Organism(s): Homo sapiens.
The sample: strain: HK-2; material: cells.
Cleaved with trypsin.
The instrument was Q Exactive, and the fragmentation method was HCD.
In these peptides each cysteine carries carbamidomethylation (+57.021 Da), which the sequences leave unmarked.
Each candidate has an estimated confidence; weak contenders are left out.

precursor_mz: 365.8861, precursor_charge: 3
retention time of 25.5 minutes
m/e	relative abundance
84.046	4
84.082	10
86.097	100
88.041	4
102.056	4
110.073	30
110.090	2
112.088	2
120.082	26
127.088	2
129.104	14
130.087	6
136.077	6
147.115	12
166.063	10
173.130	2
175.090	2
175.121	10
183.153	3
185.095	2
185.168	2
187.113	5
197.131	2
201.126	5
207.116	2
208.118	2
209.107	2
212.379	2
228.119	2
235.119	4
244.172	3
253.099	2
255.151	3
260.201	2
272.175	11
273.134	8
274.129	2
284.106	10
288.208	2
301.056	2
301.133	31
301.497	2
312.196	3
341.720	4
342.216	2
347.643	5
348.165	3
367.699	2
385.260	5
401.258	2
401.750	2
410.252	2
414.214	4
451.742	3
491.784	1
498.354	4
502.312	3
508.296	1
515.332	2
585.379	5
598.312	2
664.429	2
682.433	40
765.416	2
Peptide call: IYHPSILPR
Match probability: 95%
Mods: none
Elemental formula: C52H82N14O12
Calculated mass: 1094.6237 Da
Precursor error: +11.7 ppm
Share of listed intensity explained: 58%
Cleavages seen: 7 of 8
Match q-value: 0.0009
Cleavage: one end was not made by the enzyme
Order taken from the database: S5-I6
Peak assignments:
175.121  y1
272.175  y2
385.260  y3
585.379  y5
682.433  y6
341.720  y6++
410.252  y7++
491.784  y8++
255.151  y2-NH3
664.429  y6-H2O
173.130  int. SI-CO
185.095  int. PS
201.126  int. SI
301.133  int. YH
86.097  L/I immonium
110.073  H immonium
112.088  R-NH3 immonium
136.077  Y immonium